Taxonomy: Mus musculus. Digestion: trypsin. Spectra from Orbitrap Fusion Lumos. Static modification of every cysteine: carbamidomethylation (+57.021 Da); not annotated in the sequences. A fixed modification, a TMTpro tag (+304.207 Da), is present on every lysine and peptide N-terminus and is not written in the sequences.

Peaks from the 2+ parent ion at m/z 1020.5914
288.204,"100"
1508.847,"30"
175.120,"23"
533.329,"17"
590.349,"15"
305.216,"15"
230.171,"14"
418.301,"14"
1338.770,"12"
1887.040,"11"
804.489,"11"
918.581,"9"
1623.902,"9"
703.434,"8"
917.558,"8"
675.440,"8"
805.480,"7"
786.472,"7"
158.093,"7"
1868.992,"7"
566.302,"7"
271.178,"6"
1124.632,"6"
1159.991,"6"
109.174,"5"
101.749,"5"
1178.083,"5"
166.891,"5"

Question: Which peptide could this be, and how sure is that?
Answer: LDGITLLTLTEYDLR, probability 90%

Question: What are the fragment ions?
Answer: 158.09 (y1-NH3), 175.12 (y1), 271.18 (y2-NH3), 288.20 (y2), 305.22 (intact tag), 418.30 (b1), 533.33 (b2), 566.30 (y4), 590.35 (b3), 675.44 (a4), 703.43 (b4), 786.47 (b5-H2O), 804.49 (b5), 917.56 (b6)